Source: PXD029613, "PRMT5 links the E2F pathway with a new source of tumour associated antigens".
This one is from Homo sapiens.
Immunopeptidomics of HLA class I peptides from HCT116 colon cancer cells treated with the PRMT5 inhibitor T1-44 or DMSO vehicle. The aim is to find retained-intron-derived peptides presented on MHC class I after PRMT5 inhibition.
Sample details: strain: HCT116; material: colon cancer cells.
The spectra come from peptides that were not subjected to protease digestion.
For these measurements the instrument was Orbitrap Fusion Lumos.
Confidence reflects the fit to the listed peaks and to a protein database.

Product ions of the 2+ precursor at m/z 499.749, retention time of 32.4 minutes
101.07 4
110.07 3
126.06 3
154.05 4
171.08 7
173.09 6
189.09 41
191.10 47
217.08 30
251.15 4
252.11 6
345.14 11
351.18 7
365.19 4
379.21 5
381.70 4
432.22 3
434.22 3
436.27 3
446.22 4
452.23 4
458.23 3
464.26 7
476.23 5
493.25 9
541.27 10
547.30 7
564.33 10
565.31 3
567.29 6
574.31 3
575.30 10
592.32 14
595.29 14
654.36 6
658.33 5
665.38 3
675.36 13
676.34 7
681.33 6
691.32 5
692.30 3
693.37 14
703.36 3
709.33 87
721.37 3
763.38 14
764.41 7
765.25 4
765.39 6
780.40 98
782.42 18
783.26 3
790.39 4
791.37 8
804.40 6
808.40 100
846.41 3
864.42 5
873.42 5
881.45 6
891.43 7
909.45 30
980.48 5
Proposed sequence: SEQLHNVTA, firm
Modified residues: none | Formula: C41H67N13O16 | Monoisotopic mass: 997.4829 Da | Cleavages seen: 7 of 8 | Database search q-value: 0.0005 | Source protein: Deubiquitinating protein VCPIP1 (VCPIP1, Q96JH7) | Residues: 1016-1024 | Precursor neutral mass: 997.483 Da | Order not fixed by the main ion series: S1-E2
What each peak is:
mz,ion
191.10,y2
541.27,y5
654.36,y6
782.42,y7
217.08,b2
345.14,b3
458.23,b4
595.29,b5
709.33,b6
808.40,b7
909.45,b8
173.09,y2-H2O
764.41,y7-H2O
765.39,y7-NH3
691.32,b6-H2O
692.30,b6-NH3
790.39,b7-H2O
791.37,b7-NH3
891.43,b8-H2O
446.22,b8-H2O++
189.09,a2
567.29,a5
681.33,a6
780.40,a7
881.45,a8
251.15,internal LH
252.11,internal HN
351.18,internal HNV
365.19,internal LHN
379.21,internal QLH
452.23,internal HNVT
464.26,internal LHNV
493.25,internal QLHN
101.07,imm(Q)
110.07,imm(H)